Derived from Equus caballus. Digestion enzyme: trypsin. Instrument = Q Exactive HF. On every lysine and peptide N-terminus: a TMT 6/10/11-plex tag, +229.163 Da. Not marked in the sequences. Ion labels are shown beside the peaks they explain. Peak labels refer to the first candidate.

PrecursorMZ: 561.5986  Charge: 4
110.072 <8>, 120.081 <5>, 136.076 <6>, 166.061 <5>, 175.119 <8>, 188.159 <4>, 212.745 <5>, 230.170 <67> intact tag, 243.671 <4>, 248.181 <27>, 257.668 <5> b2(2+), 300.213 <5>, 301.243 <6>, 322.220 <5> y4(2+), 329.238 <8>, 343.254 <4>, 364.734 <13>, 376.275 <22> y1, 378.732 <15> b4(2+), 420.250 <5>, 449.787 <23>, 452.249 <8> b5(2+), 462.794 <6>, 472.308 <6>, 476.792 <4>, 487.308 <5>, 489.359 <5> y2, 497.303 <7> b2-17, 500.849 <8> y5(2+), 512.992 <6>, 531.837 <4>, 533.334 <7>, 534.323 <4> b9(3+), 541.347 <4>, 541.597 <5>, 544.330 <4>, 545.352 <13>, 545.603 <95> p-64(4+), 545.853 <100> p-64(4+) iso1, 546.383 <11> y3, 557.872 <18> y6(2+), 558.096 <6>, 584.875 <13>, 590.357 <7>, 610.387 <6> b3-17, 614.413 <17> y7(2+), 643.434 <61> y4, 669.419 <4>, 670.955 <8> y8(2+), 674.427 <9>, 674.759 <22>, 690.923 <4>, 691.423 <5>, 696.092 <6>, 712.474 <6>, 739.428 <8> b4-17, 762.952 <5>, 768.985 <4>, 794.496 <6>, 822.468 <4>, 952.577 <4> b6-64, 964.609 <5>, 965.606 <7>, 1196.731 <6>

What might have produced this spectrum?
RQLEM[+15.9949]ILNKPGLK (99%)

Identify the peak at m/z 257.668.
The identity of the m/z 257.668 peak is b2(2+): the first 2 residues (RQ), charge 2+.